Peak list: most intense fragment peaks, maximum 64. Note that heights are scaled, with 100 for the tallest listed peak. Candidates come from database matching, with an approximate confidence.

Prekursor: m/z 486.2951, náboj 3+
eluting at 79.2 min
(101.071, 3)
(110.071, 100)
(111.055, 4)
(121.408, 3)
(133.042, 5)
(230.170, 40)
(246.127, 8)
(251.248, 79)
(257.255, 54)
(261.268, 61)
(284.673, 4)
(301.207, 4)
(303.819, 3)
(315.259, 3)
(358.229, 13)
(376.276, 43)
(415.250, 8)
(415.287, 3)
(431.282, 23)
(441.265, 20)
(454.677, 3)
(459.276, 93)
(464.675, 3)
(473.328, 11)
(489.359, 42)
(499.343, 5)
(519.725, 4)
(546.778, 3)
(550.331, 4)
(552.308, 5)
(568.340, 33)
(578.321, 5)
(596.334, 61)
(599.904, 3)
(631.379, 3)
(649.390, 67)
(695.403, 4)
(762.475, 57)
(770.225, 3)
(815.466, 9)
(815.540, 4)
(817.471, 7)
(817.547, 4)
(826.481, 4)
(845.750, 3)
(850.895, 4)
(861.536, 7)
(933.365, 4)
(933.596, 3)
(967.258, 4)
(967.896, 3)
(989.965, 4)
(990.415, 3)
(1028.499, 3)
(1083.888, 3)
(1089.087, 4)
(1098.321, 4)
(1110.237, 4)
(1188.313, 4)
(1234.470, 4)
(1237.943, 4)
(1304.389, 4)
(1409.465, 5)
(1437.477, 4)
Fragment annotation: 110.071: Imm-H, 459.276: b3, 649.390: y3, 596.334: b4, 762.475: y4, 376.276: y1, 489.359: y2, 230.170: intact tag, 568.340: a4, 441.265: b3-H2O, 358.229: b2, 861.536: y5, 578.321: b4-H2O, 133.042: Imm-C(cam), 301.207: b1, 695.403: b5, 550.331: y7^2, 631.379: y3-H2O
Best hit: [+229.1629]-AGTHVLC[+57.0215]IK[+229.1629] 99%
Mods: a TMT 6/10/11-plex tag on the N-terminus, carbamidomethylation on C7 and a TMT 6/10/11-plex tag on K9
Chemical formula: C59[13C]8H115N15[15N]2O16S
Theoretical neutral mass: 1455.8638 Da
Backbone bonds with an ion: 8 of 8
From protein: Pyruvate carboxylase (MGAL_10B041924, A0A8B6G4G5)
Organism: Mytilus galloprovincialis
Measured neutral mass: 1455.863 Da

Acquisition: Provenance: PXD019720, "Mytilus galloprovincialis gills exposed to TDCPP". This sample is of Mytilus galloprovincialis origin. Protein digestion was performed with trypsin. The data come from LTQ Orbitrap Elite.